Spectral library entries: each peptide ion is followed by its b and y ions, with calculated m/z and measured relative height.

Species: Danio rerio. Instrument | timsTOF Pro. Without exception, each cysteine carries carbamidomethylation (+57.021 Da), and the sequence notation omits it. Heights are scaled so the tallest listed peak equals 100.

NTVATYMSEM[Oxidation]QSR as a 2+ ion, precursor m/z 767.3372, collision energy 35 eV
315.166 -> 100 (b3);
386.203 -> 53 (b4);
390.210 -> 46 (y3);
487.251 -> 11 (b5);
537.245 -> 83 (y4);
666.288 -> 60 (y5);
753.320 -> 73 (y6);
781.355 -> 10 (b7);
884.360 -> 46 (y7);
997.430 -> 12 (b9);
1047.423 -> 54 (y8);
1144.465 -> 26 (b10);
1148.471 -> 32 (y9);
1219.508 -> 34 (y10);
1318.577 -> 43 (y11)

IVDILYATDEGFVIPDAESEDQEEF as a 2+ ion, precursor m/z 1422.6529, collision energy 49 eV
295.129 -> 65 (y2);
328.187 -> 75 (b3);
424.171 -> 80 (y3);
441.271 -> 57 (b4);
552.230 -> 68 (y4);
554.355 -> 100 (b5);
667.257 -> 49 (y5);
717.418 -> 68 (b6);
788.455 -> 43 (b7);
796.300 -> 42 (y6);
883.332 -> 58 (y7);
889.503 -> 58 (b8);
1004.530 -> 38 (b9);
1012.374 -> 100 (y8);
1083.411 -> 48 (y9);
1133.573 -> 37 (b10);
1190.594 -> 14 (b11);
1198.438 -> 54 (y10);
1295.491 -> 74 (y11);
1337.662 -> 83 (b12);
1408.575 -> 68 (y12);
1436.731 -> 22 (b13);
1507.643 -> 37 (y13);
1549.815 -> 14 (b14)

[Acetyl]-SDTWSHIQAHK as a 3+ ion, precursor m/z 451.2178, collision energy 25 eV
284.172 -> 21 (y2);
355.209 -> 9 (y3);
367.209 -> 100 (y6++);
410.725 -> 97 (y7++);
483.267 -> 79 (y4);
503.764 -> 58 (y8++);
554.288 -> 62 (y9++);
596.352 -> 50 (y5);
603.270 -> 39 (b10++);
611.802 -> 61 (y10++);
733.410 -> 42 (y6);
820.442 -> 30 (y7);
1006.522 -> 35 (y8)

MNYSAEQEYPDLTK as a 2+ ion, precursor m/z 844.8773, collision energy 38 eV
246.091 -> 46 (b2);
248.160 -> 23 (y2);
361.245 -> 27 (y3);
409.154 -> 42 (b3);
476.271 -> 23 (y4);
496.186 -> 3 (b4);
567.223 -> 12 (b5);
573.324 -> 100 (y5);
696.266 -> 19 (b6);
736.388 -> 23 (y6);
824.324 -> 5 (b7);
865.430 -> 16 (y7);
953.367 -> 19 (b8);
993.489 -> 8 (y8);
1116.430 -> 3 (b9);
1122.531 -> 12 (y9);
1193.568 -> 3 (y10);
1280.600 -> 22 (y11);
1443.664 -> 8 (y12)

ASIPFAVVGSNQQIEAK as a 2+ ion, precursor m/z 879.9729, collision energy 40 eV
272.160 -> 40 (b3);
347.193 -> 100 (y3);
369.213 -> 29 (b4);
460.277 -> 43 (y4);
516.282 -> 80 (b5);
587.319 -> 36 (b6);
588.335 -> 22 (y5);
686.387 -> 21 (b7);
716.394 -> 21 (y6);
785.456 -> 10 (b8);
830.437 -> 42 (y7);
842.477 -> 26 (b9);
917.469 -> 34 (y8);
974.490 -> 40 (y9);
1073.559 -> 48 (y10);
1172.627 -> 36 (y11);
1243.664 -> 51 (y12)

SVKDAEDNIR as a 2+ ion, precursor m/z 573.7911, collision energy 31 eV
288.203 -> 52 (y2);
402.246 -> 27 (y3);
430.230 -> 44 (b4);
501.267 -> 70 (b5);
517.273 -> 52 (y4);
630.309 -> 48 (b6);
646.315 -> 36 (y5);
717.353 -> 64 (y6);
832.380 -> 100 (y7);
960.474 -> 27 (y8)

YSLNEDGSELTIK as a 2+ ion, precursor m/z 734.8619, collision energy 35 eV
251.103 -> 72 (b2);
260.197 -> 55 (y2);
361.245 -> 61 (y3);
364.187 -> 66 (b3);
474.329 -> 40 (y4);
478.230 -> 49 (b4);
603.371 -> 62 (y5);
607.272 -> 23 (b5);
690.403 -> 26 (y6);
747.425 -> 71 (y7);
779.321 -> 14 (b7);
862.452 -> 59 (y8);
991.494 -> 23 (y9);
1105.537 -> 100 (y10);
1108.479 -> 25 (b10);
1218.621 -> 63 (y11);
1305.653 -> 30 (y12)

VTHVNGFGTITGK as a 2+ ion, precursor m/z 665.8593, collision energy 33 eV
204.134 -> 20 (y2);
305.182 -> 56 (y3);
338.182 -> 95 (b3);
418.266 -> 27 (y4);
437.251 -> 100 (b4);
519.314 -> 11 (y5);
551.294 -> 23 (b5);
576.335 -> 46 (y6);
608.315 -> 41 (b6);
723.404 -> 48 (y7);
755.383 -> 43 (b7);
780.425 -> 58 (y8);
812.405 -> 19 (b8);
894.468 -> 44 (y9);
913.453 -> 27 (b9);
993.536 -> 40 (y10);
1026.537 -> 10 (b10);
1127.584 -> 18 (b11);
1130.595 -> 20 (y11)

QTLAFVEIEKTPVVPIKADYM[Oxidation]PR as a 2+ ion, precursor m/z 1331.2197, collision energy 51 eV
414.235 -> 44 (b4);
561.303 -> 29 (b5);
582.270 -> 100 (y4);
697.297 -> 27 (y5);
768.334 -> 69 (y6);
789.414 -> 67 (b7);
1159.636 -> 62 (b10);
1401.756 -> 27 (y12)

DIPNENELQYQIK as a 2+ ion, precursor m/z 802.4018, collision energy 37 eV
260.197 -> 33 (y2);
388.255 -> 100 (y3);
551.319 -> 50 (y4);
569.257 -> 81 (b5);
679.377 -> 69 (y5);
683.299 -> 34 (b6);
792.461 -> 92 (y6);
812.342 -> 62 (b7);
921.504 -> 88 (y7);
925.426 -> 14 (b8);
1035.547 -> 33 (y8);
1053.485 -> 72 (b9);
1375.685 -> 14 (y11);
1488.769 -> 14 (y12)